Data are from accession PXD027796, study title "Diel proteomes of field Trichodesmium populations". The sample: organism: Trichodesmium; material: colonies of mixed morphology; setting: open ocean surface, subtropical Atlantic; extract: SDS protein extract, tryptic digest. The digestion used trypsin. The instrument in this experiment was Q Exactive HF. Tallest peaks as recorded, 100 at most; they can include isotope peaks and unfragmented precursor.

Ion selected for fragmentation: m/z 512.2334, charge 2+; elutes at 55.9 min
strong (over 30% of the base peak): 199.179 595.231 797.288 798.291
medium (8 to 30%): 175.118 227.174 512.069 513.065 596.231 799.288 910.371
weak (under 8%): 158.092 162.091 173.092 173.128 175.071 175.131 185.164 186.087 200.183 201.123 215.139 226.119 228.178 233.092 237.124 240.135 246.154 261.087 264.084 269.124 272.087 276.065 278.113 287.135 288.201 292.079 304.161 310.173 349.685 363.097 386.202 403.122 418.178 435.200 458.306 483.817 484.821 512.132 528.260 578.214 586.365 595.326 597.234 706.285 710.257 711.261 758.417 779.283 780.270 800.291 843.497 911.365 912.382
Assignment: IISDC[Carbamidomethyl]MER
P(correct): 0.99
Lower-ranked matches: none found
PTMs: carbamidomethylation on C5
Elemental formula: C40H70N12O15S2
Precursor error: -0.2 ppm
Backbone bonds with an ion: 7 of 7
Observed mass: 1022.452 Da
Residues the ladder does not order: none
Assigned peaks: y1 175.12; y2 304.16; y3 435.20; y4 595.23; y5 710.26; y6 797.29; y7 910.37; b2 227.17; y1-NH3 158.09; y2-NH3 287.14; y3-NH3 418.18; y6-H2O 779.28; a2 199.18; internal IS-CO 173.13; internal IS 201.12; internal ME-CO 233.09; internal ME 261.09; internal C[Carbamidomethyl]M-CO 264.08; internal DC[Carbamidomethyl] 276.07; internal C[Carbamidomethyl]M 292.08; internal SDC[Carbamidomethyl] 363.10; a2+i 200.18; b2+i 228.18; y4+i 596.23; y4+2i 597.23; y5+i 711.26; y6+i 798.29; y6+2i 799.29; y6+3i 800.29